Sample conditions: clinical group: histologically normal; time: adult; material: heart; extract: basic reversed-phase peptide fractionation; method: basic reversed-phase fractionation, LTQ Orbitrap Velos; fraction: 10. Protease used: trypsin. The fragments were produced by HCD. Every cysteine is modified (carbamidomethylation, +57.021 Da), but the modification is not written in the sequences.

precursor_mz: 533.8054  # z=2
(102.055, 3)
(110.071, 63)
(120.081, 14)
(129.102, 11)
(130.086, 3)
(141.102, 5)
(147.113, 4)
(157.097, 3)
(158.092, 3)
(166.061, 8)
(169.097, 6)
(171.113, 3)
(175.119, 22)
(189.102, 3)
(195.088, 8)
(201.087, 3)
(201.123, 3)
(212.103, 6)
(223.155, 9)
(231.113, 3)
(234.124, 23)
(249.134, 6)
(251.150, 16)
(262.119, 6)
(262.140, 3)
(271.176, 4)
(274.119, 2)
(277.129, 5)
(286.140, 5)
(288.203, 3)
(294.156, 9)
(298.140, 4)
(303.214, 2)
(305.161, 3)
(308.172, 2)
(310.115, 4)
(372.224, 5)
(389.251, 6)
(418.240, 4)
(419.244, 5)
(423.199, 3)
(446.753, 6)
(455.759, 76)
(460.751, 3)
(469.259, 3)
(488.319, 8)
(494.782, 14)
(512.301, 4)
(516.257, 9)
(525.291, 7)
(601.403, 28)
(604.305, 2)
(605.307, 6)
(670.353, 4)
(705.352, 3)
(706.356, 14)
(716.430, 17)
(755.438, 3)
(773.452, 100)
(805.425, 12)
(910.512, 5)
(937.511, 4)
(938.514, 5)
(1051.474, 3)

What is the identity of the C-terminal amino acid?
It is arginine (R).

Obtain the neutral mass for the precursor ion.
1065.596 Da, obtained as 2 × (m/z − 1.00728).

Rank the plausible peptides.
* [Carbamyl]-LHGDLVTIR [firm]

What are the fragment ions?
H immonium (110.071); a1 (129.102); b1 (157.097); y1-NH3 (158.092); y1 (175.119); internal-HG (195.088); internal-VT (201.123); y2-NH3 (271.176); internal-GDL (286.140); y2 (288.203); b2 (294.156); internal-HGD (310.115); y3-NH3 (372.224); y3 (389.251); internal-HGDL (423.199); y8++ (455.759); y4 (488.319); prec-NH3++ (525.291); y5 (601.403); y6 (716.430); y7-H2O (755.438); y7 (773.452); y8 (910.512)

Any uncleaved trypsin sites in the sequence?
No site was missed.

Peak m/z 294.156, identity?
The ion observed at m/z 294.156 is b2. It represents the first 2 residues (LH), charge 1+.